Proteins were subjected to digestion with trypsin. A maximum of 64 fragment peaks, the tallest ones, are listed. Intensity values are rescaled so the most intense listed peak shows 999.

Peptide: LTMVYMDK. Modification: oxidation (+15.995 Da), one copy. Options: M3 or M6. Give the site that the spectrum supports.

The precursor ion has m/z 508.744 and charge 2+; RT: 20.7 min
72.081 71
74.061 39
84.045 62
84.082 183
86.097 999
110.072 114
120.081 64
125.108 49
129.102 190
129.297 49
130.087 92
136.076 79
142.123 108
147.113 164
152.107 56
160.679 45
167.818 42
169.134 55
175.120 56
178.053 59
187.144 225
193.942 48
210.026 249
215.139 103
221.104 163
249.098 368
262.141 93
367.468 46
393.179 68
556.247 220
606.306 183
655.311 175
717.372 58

Site assignment: M3 (LTM(ox)VYMDK). Fits M3, not M6: y3 at 393.179, y4 at 556.247 and y5 at 655.311.

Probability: 99%
Explained peaks:
mz,ion
72.081,imm(V)
74.061,imm(T)
84.082,imm(K-NH3)
86.097,imm(L/I)
129.102,y1-H2O
130.087,y1-NH3
136.076,imm(Y)
147.113,y1
187.144,a2
215.139,b2
262.141,y2
393.179,y3
556.247,y4
606.306,b5-H2O
655.311,y5